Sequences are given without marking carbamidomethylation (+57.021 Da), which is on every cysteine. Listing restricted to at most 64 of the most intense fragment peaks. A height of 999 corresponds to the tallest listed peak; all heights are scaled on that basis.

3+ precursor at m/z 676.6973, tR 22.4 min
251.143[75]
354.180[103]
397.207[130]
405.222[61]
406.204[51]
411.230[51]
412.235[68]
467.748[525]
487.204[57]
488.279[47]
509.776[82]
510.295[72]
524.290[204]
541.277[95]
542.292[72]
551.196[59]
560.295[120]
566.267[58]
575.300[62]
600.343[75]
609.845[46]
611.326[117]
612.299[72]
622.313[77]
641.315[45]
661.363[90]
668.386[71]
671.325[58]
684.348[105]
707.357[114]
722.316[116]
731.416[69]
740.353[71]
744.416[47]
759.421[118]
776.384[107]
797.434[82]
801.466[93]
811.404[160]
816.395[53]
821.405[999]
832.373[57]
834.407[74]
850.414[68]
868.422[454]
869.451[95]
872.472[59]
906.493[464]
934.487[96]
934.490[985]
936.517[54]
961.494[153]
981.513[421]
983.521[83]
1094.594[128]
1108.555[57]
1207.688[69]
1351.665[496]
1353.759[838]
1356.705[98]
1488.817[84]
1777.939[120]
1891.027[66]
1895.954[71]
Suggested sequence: HLATHFNLLIGAEAQHQK
Assignment confidence: 0.99
Mods: none
Elemental formula: C91H142N28O25
Explained intensity: 58%
Cleavages seen: 12 of 17
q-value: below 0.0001
Order taken from the database: A3-H5, A12-E13, H16-K18
What each peak is: 354.180 -> b6²⁺ | 397.207 -> y7-H2O²⁺ | 405.222 -> b4-H2O | 406.204 -> y7²⁺ | 412.235 -> y3 | 467.748 -> b8²⁺ | 524.290 -> b9²⁺ | 542.292 -> b5-H2O | 560.295 -> b5 | 600.343 -> b11-H2O²⁺ | 611.326 -> y5 | 661.363 -> y12²⁺ | 707.357 -> b6 | 811.404 -> y7 | 821.405 -> b7 | 850.414 -> y8-H2O | 868.422 -> y8 | 906.493 -> a8 | 934.490 -> b8 | 981.513 -> y9 | 1094.594 -> y10 | 1207.688 -> y11 | 1488.817 -> b14 | 1777.939 -> y16 | 1891.027 -> y17

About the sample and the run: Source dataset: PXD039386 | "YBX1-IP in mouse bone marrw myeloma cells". Species of origin: Mus musculus. Cleavage enzyme: trypsin. Measured on Q Exactive HF (CID).